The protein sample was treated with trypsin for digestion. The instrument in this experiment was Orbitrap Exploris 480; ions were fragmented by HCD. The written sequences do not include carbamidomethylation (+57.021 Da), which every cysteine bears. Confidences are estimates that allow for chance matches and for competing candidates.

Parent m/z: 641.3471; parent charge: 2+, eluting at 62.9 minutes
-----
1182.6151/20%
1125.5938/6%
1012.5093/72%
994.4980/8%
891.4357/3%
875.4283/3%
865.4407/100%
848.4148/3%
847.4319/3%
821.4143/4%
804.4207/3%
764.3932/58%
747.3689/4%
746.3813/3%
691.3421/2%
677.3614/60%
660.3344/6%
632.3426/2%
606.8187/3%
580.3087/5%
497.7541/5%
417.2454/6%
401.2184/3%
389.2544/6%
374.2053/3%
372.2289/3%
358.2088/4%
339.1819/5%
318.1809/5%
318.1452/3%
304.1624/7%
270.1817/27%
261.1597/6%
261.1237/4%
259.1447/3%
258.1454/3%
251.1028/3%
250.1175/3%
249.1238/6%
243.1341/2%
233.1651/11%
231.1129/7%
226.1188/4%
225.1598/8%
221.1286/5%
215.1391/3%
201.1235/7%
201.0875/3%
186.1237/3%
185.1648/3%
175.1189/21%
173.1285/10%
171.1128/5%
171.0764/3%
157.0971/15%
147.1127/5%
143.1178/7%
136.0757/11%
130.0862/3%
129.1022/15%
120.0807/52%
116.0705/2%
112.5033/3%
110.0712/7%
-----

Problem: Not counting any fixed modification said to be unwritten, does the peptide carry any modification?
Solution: The answer is no.

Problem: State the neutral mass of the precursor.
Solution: 1280.680 Da, which is the difference m/z − 1.00728 multiplied by 2.

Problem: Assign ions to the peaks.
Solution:
* 120.0807 = imm. F
* 129.1022 = a(2)
* 136.0757 = imm. Y
* 143.1178 = internal-GL-CO
* 157.0971 = b(2)
* 171.1128 = internal-GL
* 175.1189 = y(1)
* 215.1391 = internal-IE-CO
* 221.1286 = internal-FT-CO
* 231.1129 = internal-FT-H2O
* 233.1651 = internal-LF-CO
* 243.1341 = internal-IE
* 249.1238 = internal-FT
* 261.1237 = internal-PY
* 261.1597 = internal-LF
* 270.1817 = b(3)
* 304.1624 = y(2)
* 318.1809 = internal-GLF
* 339.1819 = y(5)++
* 374.2053 = internal-PYI
* 389.2544 = a(4)
* 417.2454 = b(4)
* 497.7541 = y(8)-H2O++
* 580.3087 = y(4)
* 632.3426 = parent-H2O++
* 660.3344 = y(5)-NH3
* 677.3614 = y(5)
* 746.3813 = y(6)-H2O
* 747.3689 = y(6)-NH3
* 764.3932 = y(6)
* 847.4319 = b(8)-H2O
* 848.4148 = y(7)-NH3
* 865.4407 = b(8)
* 994.4980 = y(8)-H2O
* 1012.5093 = y(8)
* 1125.5938 = y(9)
* 1182.6151 = y(10)

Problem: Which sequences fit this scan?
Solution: VGLFTSPYIER
Assignment confidence: 99%

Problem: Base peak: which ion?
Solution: m/z 865.4407 is b(8): the first 8 residues (VGLFTSPY), charge 1+.

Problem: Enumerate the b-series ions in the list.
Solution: b2, b3, b4 and b8.